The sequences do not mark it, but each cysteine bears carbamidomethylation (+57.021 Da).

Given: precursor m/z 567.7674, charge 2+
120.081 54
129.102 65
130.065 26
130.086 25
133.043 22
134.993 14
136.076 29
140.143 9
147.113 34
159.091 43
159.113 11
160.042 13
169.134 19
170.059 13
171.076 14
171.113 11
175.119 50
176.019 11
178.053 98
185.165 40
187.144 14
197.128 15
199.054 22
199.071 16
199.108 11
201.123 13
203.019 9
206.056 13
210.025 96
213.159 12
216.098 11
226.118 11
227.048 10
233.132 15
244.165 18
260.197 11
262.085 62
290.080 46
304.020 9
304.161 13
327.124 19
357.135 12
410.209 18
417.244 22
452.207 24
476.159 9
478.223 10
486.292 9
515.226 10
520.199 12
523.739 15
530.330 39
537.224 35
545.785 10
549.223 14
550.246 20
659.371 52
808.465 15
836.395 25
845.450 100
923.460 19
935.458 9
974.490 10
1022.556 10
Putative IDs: {"CEWELLER": "confident"}
Modified residues: only the fixed ones
Monoisotopic mass: 1133.5175 Da
Precursor error: +2.4 ppm
Explained intensity: 30%
Cleavages seen: 7 of 7
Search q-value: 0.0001
Observed mass: 1133.520 Da
Labelled peaks:
120.081 54 ?
129.102 65 ?
130.065 26 ?
130.086 25 ?
133.043 22 a1
134.993 14 ?
136.076 29 ?
140.143 9 ?
147.113 34 ?
159.091 43 imm W
159.113 11 ?
160.042 13 ?
169.134 19 ?
170.059 13 ?
171.076 14 ?
171.113 11 ?
175.119 50 y1
176.019 11 ?
178.053 98 ?
185.165 40 ?
187.144 14 ?
197.128 15 ?
199.054 22 ?
199.071 16 ?
199.108 11 ?
201.123 13 ?
203.019 9 ?
206.056 13 ?
210.025 96 ?
213.159 12 ?
216.098 11 ?
226.118 11 ?
227.048 10 ?
233.132 15 ?
244.165 18 ?
260.197 11 ?
262.085 62 a2
290.080 46 b2
304.020 9 ?
304.161 13 y2
327.124 19 ?
357.135 12 ?
410.209 18 ?
417.244 22 y3
452.207 24 ?
476.159 9 b3
478.223 10 ?
486.292 9 ?
515.226 10 ?
520.199 12 ?
523.739 15 ?
530.330 39 y4
537.224 35 ?
545.785 10 ?
549.223 14 ?
550.246 20 ?
659.371 52 y5
808.465 15 ?
836.395 25 ?
845.450 100 y6
923.460 19 ?
935.458 9 ?
974.490 10 y7
1022.556 10 ?

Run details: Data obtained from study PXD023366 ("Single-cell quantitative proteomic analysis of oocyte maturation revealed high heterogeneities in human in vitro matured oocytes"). Taxonomy: Homo sapiens. Sample details: material: oocyte (single cell); time: germinal vesicle stage; treatment: none (immature). Digestion was done with trypsin. Precursors were fragmented using HCD; instrument: Q Exactive HF.